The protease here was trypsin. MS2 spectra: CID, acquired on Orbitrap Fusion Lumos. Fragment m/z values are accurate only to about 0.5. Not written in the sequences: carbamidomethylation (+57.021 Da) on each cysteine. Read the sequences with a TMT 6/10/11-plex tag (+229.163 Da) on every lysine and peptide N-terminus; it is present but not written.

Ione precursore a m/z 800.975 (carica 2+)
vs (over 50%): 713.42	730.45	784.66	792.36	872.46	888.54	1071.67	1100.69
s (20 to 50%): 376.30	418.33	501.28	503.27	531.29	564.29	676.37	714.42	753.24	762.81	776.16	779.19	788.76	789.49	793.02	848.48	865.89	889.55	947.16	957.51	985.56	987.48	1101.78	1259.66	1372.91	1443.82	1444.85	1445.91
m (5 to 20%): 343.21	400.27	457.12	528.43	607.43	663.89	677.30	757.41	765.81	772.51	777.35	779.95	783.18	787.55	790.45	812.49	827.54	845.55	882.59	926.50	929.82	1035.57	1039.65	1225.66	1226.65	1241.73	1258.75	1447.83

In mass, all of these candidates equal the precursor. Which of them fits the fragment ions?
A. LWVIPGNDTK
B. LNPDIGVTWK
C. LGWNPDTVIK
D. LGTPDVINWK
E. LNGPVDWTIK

Option D.

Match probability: 0.99
Fragment ions: b1+ 343.21, y1+ 376.30, b2+ 400.27, b3+ 501.28, y3+ 676.37, y3+ 13C 677.30, b5+ 713.42, b5+ 13C 714.42, y4-NH3+ 772.51, y4+ 789.49, y4+ 13C 790.45, precursor-H2O++ 792.36, b6+ 812.49, y5+ 888.54, y5+ 13C 889.55, b8+ 1039.65, y7+ 1100.69, y7+ 13C 1101.78, b9+ 1225.66, y9+ 1258.75